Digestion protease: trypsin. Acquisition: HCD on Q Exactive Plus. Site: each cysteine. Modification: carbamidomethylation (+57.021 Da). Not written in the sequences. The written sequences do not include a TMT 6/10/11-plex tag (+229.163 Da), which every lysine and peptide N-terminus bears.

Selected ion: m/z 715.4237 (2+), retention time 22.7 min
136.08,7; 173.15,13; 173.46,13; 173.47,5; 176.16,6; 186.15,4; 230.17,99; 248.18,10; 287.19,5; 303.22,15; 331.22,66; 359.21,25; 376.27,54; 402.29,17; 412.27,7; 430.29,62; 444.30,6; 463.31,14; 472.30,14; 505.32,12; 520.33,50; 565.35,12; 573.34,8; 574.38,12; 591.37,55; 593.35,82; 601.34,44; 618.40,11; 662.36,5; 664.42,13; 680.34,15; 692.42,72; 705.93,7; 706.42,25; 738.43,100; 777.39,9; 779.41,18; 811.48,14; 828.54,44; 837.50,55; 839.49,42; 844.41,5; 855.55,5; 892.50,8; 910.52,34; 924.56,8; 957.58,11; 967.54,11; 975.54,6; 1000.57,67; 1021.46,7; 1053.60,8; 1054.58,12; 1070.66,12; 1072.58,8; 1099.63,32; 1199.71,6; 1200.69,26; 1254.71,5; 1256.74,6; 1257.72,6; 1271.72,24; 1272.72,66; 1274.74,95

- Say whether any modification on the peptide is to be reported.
  No reportable modification.

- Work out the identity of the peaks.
  Y immonium (136.08); tag ion (230.17); a1 (303.22); b1 (331.22); y1 (376.27); a2 (402.29); b2-18 (412.27); b2 (430.29); y2 (463.31); y3 (520.33); a3 (565.35); y4 (591.37); b3 (593.35); a4 (664.42); b4 (692.42); prec-18^2 (706.42); y5 (738.43); y6 (837.50); b5 (839.49); b6 (910.52); b7 (967.54); y7 (1000.57); b8 (1054.58); y8 (1099.63)

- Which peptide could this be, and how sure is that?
    TVYVFAGSK: high, 99%
Further peaks fit a co-eluting peptide: EIEPIIEK (2+, m/z 714.94): b2 (472.30); y2 (505.32); b3 (601.34); y3 (618.40); b5 (811.48); y5 (828.54); b6 (924.56); y6 (957.58); b7 (1053.60); y7 (1070.66)